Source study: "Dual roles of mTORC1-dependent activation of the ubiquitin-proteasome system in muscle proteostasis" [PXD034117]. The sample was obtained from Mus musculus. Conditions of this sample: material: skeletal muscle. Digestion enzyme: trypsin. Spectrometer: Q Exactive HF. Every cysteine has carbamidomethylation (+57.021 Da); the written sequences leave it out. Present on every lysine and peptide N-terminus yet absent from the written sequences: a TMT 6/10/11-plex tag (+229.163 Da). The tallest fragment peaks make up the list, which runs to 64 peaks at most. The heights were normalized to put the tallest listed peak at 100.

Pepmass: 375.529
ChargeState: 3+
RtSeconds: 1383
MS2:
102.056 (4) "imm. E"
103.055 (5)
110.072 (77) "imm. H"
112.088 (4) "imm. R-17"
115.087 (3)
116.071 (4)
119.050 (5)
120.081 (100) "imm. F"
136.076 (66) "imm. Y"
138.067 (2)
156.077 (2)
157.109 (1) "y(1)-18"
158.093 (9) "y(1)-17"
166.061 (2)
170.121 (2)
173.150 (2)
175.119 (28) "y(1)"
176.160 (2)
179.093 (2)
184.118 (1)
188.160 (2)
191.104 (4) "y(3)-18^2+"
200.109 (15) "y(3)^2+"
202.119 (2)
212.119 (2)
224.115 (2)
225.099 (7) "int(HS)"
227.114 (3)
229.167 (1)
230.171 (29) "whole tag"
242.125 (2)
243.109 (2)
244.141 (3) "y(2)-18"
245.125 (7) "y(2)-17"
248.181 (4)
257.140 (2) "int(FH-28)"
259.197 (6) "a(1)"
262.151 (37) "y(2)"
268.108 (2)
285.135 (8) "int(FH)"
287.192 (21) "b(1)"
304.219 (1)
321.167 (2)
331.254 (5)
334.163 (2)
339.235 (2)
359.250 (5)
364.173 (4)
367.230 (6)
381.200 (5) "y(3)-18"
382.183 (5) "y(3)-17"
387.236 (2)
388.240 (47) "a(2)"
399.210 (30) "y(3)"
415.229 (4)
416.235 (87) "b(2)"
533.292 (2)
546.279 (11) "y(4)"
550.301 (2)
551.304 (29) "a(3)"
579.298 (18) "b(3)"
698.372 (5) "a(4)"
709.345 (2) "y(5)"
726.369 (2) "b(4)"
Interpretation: GEYFHSR
Conf.: near certain
Other possibilities: -
Elemental formula: C48[13C]4H74N13[15N]O14; Backbone bonds with an ion: 6 of 6; From protein: Flavin-containing monooxygenase 1 (Fmo1, P50285); Protein positions: 168-174; Taxon: Mus musculus; Residues whose order the peaks leave open: none